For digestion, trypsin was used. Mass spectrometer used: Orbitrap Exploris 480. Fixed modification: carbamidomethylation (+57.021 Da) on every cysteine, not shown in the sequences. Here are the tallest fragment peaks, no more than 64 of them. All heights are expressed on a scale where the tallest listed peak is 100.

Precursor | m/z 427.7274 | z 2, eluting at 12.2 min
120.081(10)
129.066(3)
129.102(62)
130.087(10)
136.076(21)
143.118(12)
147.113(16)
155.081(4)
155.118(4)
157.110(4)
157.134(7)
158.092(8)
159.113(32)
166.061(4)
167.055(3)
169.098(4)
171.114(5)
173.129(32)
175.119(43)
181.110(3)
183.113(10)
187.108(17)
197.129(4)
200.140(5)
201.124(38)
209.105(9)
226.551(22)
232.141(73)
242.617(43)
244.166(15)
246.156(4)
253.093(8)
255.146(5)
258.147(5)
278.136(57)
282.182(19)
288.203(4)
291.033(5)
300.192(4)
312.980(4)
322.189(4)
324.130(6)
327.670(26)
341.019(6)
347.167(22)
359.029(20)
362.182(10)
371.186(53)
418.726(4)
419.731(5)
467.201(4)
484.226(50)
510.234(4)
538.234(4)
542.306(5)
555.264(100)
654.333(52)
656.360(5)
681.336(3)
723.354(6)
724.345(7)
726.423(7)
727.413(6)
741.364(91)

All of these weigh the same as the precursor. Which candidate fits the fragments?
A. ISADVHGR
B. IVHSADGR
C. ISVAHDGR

Option C: ISVAHDGR. Matched b and y ions per candidate: 7 for A, 5 for B and 13 for C.

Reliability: 99%
Matched peaks: 143.118 internal VA-CO; 157.110 y1-H2O; 158.092 y1-NH3; 159.113 internal SV-CO; 169.098 internal SV-H2O; 171.114 internal VA; 173.129 a2; 175.119 y1; 181.110 internal AH-CO; 183.113 b2-H2O; 187.108 internal SV; 201.124 b2; 209.105 internal AH; 232.141 y2; 242.617 y4 2+; 253.093 internal HD; 258.147 internal SVA; 278.136 y5 2+; 282.182 b3-H2O; 300.192 b3; 324.130 internal AHD; 327.670 y6 2+; 347.167 y3; 362.182 y7-H2O 2+; 371.186 y7 2+; 418.726 parent-H2O 2+; 467.201 y4-NH3; 484.226 y4; 538.234 y5-NH3; 555.264 y5; 654.333 y6; 723.354 y7-H2O; 724.345 y7-NH3; 741.364 y7